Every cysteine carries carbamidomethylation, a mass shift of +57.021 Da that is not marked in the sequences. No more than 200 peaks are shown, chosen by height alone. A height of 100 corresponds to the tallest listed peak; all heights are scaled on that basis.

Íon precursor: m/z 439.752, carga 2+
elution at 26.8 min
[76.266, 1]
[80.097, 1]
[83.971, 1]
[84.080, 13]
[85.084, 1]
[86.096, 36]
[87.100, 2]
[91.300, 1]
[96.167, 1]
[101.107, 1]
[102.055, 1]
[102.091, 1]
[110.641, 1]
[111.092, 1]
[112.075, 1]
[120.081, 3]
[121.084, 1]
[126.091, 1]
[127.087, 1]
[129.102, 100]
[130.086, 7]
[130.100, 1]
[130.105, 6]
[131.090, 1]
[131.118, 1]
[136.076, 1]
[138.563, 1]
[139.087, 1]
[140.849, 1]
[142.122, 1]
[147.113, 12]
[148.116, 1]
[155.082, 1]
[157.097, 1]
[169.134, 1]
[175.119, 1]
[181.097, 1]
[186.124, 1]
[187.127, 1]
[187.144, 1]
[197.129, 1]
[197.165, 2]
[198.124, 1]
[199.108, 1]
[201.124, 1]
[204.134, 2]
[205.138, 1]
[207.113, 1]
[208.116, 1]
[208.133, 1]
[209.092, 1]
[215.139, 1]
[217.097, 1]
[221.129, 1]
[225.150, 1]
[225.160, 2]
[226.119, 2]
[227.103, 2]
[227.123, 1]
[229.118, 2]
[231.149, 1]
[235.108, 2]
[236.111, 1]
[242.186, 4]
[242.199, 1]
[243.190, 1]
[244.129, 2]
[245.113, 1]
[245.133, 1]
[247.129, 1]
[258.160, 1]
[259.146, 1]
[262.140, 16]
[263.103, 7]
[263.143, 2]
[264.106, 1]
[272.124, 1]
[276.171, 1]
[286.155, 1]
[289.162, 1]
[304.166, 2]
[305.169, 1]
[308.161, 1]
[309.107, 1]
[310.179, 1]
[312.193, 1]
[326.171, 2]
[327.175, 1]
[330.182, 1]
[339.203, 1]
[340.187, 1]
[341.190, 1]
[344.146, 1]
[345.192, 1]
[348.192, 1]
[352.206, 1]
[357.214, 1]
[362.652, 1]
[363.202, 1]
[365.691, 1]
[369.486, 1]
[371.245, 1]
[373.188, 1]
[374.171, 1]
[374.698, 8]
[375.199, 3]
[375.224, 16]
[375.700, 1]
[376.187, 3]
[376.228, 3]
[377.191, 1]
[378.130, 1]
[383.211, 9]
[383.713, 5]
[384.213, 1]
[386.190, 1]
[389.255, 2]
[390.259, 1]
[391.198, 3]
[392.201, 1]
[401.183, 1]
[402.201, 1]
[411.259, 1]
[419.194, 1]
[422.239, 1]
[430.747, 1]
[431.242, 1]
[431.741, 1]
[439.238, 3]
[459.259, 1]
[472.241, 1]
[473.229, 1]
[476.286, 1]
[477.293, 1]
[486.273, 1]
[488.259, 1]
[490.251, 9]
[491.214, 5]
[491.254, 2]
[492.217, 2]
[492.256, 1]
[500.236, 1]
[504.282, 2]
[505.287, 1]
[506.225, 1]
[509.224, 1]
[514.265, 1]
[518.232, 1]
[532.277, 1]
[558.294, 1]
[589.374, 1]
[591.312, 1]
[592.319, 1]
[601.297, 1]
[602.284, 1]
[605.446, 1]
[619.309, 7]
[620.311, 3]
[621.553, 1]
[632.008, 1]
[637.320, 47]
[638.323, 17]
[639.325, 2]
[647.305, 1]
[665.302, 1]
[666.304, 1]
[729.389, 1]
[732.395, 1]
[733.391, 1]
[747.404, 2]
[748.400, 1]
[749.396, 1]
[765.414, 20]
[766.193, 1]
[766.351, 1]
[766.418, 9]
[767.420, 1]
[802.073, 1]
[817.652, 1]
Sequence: IKFDLDK
P(correct): 0.99
Not ruled out: -
Chemical formula: C41H67N9O12
Monoisotopic mass: 877.4909 Da
Intensity explained: 88%
Bond coverage: 6 of 6
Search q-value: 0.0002
Peak identities: 129.102 -> y_1-H2O; 637.320 -> y_5; 86.096 -> imm(L/I); 765.414 -> y_6; 638.323 -> y_5+i; 262.140 -> y_2; 375.224 -> y_3; 84.080 -> imm(K-NH3); 147.113 -> y_1; 490.251 -> y_4; 383.211 -> y_6(2+); 766.418 -> y_6+i; 374.698 -> y_6-NH3(2+); 263.103 -> internal FD; 619.309 -> y_5-H2O; 130.086 -> y_1-NH3; 130.105 -> y_1-H2O+i; 491.214 -> internal FDLD; 383.713 -> y_6(2+)+i; 242.186 -> b_2; 120.081 -> imm(F); 375.199 -> y_6-NH3(2+)+i; 391.198 -> internal KFD; 376.228 -> y_3+i; 620.311 -> y_5-H2O+i; 376.187 -> internal FDL; 244.129 -> y_2-H2O; 504.282 -> b_4; 639.325 -> y_5+2i; 225.160 -> b_2-NH3; 491.254 -> y_4+i; 229.118 -> internal DL; 87.100 -> imm(L/I)+i; 747.404 -> y_6-H2O; 235.108 -> internal FD-CO; 492.217 -> internal FDLD+i; 263.143 -> y_2+i; 389.255 -> b_3; 767.420 -> y_6+2i; 476.286 -> a_4; 101.107 -> imm(K); 344.146 -> internal DLD; 357.214 -> y_3-H2O; 264.106 -> internal FD+i; 245.113 -> y_2-NH3; 201.124 -> internal DL-CO; 148.116 -> y_1+i; 732.395 -> b_6; 276.171 -> internal KF; 384.213 -> y_6(2+)+2i; 505.287 -> b_4+i; 472.241 -> y_4-H2O; 375.700 -> y_6-NH3(2+)+2i; 85.084 -> imm(K-NH3)+i; 431.242 -> p-NH3(2+); 371.245 -> b_3-H2O; 392.201 -> internal KFD+i; 243.190 -> b_2+i; 486.273 -> b_4-H2O; 377.191 -> internal FDL+i; 431.741 -> p-NH3(2+)+i; 390.259 -> b_3+i; 131.090 -> y_1-NH3+i; 236.111 -> internal FD-CO+i; 492.256 -> y_4+2i; 473.229 -> y_4-NH3; 121.084 -> imm(F)+i; 477.293 -> a_4+i; 245.133 -> y_2-H2O+i; 430.747 -> p-H2O(2+)

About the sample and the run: Species of origin: Prevotella intermedia ATCC 25611 = DSM 20706. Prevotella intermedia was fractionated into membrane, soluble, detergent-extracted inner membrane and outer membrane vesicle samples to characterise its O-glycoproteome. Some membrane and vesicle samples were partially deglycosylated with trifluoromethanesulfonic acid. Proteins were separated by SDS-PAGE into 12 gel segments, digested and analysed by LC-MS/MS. Digestion enzyme: trypsin. MS instrument: Orbitrap Fusion Lumos.